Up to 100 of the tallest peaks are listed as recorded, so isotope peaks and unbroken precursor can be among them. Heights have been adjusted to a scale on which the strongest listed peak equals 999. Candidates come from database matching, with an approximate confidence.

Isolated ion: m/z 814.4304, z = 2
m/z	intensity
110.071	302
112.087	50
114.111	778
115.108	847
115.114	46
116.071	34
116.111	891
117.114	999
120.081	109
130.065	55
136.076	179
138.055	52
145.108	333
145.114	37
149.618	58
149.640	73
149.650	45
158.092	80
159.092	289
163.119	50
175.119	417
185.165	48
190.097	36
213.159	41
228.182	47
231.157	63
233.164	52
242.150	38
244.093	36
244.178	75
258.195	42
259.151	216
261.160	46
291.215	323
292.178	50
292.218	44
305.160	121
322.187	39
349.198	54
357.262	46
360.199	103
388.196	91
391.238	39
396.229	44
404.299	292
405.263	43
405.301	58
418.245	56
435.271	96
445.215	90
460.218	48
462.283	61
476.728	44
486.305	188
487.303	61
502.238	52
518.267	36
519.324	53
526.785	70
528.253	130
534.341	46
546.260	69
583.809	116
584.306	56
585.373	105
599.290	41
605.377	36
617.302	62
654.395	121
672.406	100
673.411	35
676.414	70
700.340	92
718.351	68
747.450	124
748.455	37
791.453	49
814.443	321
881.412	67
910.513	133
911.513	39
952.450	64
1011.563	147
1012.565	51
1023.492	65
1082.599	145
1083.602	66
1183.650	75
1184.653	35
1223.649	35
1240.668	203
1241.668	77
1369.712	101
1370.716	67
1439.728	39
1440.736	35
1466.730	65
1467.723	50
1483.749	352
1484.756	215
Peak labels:
R-NH3 immonium 112.087
tag reporter 114.111
tag reporter 115.108
tag reporter 115.114
tag reporter 116.111
tag reporter 117.114
F immonium 120.081
Y immonium 136.076
whole tag 145.108
y1-NH3 158.092
y1 175.119
internal-VL-CO 185.165
internal-VL 213.159
a1 231.157
internal-LF-CO 233.164
internal-AAV 242.150
b1 259.151
internal-LF 261.160
y2-NH3 305.160
y2 322.187
a2 360.199
b2 388.196
y3-NH3 418.245
y3 435.271
b3 445.215
a4 518.267
b4-H2O 528.253
y4 534.341
b4 546.260
y11-NH3^2 583.809
y11-NH3^2 13C 584.306
b5-H2O 599.290
y5 605.377
b5 617.302
y6 676.414
b6-H2O 700.340
b6 718.351
y7 747.450
y7 13C 748.455
b7 881.412
y8 910.513
y8 13C 911.513
b8 952.450
y9 1011.563
y9 13C 1012.565
b9 1023.492
y10 1082.599
y10 13C 1083.602
y11 1183.650
y11 13C 1184.653
y12-NH3 1223.649
y12 1240.668
y12 13C 1241.668
y13 1369.712
y13 13C 1370.716
Rank 1: (itraq4)-NEGTATYAAAVLFR
ID confidence: near certain
Modifications: an iTRAQ 4-plex tag on the N-terminus; Mass error: -1.5 ppm; Cleavages seen: 13 of 13; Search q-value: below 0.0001; From protein: Junction plakoglobin (Jup, Q02257); Location: 638-651

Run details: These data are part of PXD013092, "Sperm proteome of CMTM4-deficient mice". Source organism: Mus musculus. Recorded for this sample: material: sperm; itraq mix: Cmtm4 knockout and wild type. The proteins had been digested by trypsin. The measurements were made on Q Exactive.